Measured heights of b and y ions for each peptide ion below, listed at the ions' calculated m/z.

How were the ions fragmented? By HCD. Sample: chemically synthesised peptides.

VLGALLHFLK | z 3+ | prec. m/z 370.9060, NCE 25
449.78 = 100 = y8 2+ / 657.41 = 65 = y5 / 544.32 = 57 = y4 / 385.75 = 38 = y6 2+ /
506.32 = 38 = y9 2+ / 770.49 = 33 = y6 / 898.55 = 30 = y8 / 147.11 = 27 = y1 /
407.27 = 25 = y3 / 213.16 = 24 = b2 / 421.27 = 22 = y7 2+ / 841.53 = 11 = y7 /
260.20 = 10 = y2 / 329.21 = 8 = y5 2+ / 272.67 = 5 = y4 2+ / 341.22 = 1 = b4 /
270.18 = 1 = b3

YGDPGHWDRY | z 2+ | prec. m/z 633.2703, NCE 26
465.71 = 100 = y7 2+ / 930.42 = 23 = y7 / 551.74 = 15 = y9 2+ / 639.29 = 12 = y4 /
336.12 = 11 = b3 / 523.23 = 8 = y8 2+ / 388.68 = 8 = y5 2+ / 833.37 = 6 = y6 /
627.25 = 6 = b6 / 338.18 = 5 = y2 / 776.35 = 5 = y5 / 453.21 = 4 = y3 /
542.73 = 3 = b9 2+ / 417.19 = 3 = y6 2+ / 1102.47 = 3 = y9 / 221.09 = 2 = b2 /
928.36 = 2 = b8 / 490.19 = 1 = b5 / 813.33 = 1 = b7 / 182.08 = 1 = y1 /
1045.45 = 1 = y8

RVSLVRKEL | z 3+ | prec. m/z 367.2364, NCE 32
420.28 = 100 = b7 2+ / 343.21 = 76 = b3 / 456.29 = 49 = b4 / 356.23 = 37 = b6 2+ /
644.41 = 35 = y5 / 132.10 = 31 = y1 / 484.80 = 28 = b8 2+ / 256.18 = 27 = b2 /
555.36 = 20 = b5 / 545.34 = 17 = y4 / 389.24 = 6 = y3 / 844.53 = 5 = y7 /
711.46 = 5 = b6 / 757.49 = 5 = y6 / 322.71 = 3 = y5 2+ / 943.59 = 2 = y8

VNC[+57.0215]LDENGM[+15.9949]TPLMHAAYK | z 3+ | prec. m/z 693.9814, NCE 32
930.49 = 100 = y8 / 214.12 = 65 = b2 / 374.15 = 43 = b3 / 589.31 = 41 = y5 /
797.36 = 35 = y14 2+ / 147.11 = 32 = y1 / 452.25 = 32 = y4 / 1031.53 = 30 = y9 /
720.35 = 28 = y6 / 465.75 = 27 = y8 2+ / 310.18 = 27 = y2 / 381.21 = 23 = y3 /
853.90 = 18 = y15 2+ / 675.32 = 15 = y12 2+ / 933.91 = 14 = y16 2+ / 618.30 = 14 = y11 2+ /
833.43 = 12 = y7 / 1235.59 = 12 = y11 / 739.84 = 10 = y13 2+ / 516.27 = 7 = y9 2+ /
1349.63 = 5 = y12 / 1593.70 = 5 = y14 / 1178.57 = 5 = y10 / 990.93 = 5 = y17 2+ /
602.26 = 4 = b5 / 589.79 = 4 = y10 2+ / 487.23 = 2 = b4 / 417.22 = 2 = y7 2+ /
1478.68 = 2 = y13

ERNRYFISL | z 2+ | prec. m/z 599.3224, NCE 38
219.13 = 100 = y2 / 533.78 = 79 = b8 2+ / 534.80 = 68 = y8 2+ / 433.72 = 63 = b6 2+ /
132.10 = 50 = y1 / 278.65 = 45 = b4 2+ / 490.26 = 34 = b7 2+ / 912.49 = 25 = y7 /
360.18 = 19 = b5 2+ / 719.36 = 16 = b5 / 556.30 = 14 = b4 / 286.15 = 13 = b2

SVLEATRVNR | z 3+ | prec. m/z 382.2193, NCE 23
479.78 = 100 = y8 2+ / 423.23 = 12 = y7 2+ / 187.11 = 7 = b2 / 358.71 = 4 = y6 2+ /
529.31 = 2 = y9 2+ / 175.12 = 1 = y1 / 300.19 = 1 = b3 / 323.19 = 1 = y5 2+ /
272.67 = 1 = y4 2+ / 429.23 = 1 = b4 / 388.23 = 1 = y3 / 289.16 = 1 = y2

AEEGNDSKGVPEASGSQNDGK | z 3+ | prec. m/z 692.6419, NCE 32
545.24 = 100 = y11 2+ / 1089.48 = 91 = y11 / 201.09 = 84 = b2 / 863.39 = 71 = y9 /
987.44 = 69 = b10 / 792.35 = 66 = y8 / 705.32 = 44 = y7 / 938.42 = 34 = y19 2+ /
873.90 = 30 = y18 2+ / 992.43 = 26 = y10 / 204.13 = 24 = y2 / 888.37 = 24 = b9 /
648.29 = 21 = y6 / 788.37 = 17 = y16 2+ / 433.20 = 16 = y4 / 1245.57 = 12 = y13 /
845.39 = 12 = y17 2+ / 319.16 = 10 = y3 / 730.85 = 9 = y15 2+ / 396.68 = 7 = y8 2+ /
330.13 = 7 = b3 / 616.22 = 6 = b6 / 1213.53 = 5 = b12 / 687.34 = 4 = y14 2+ /
324.65 = 4 = y6 2+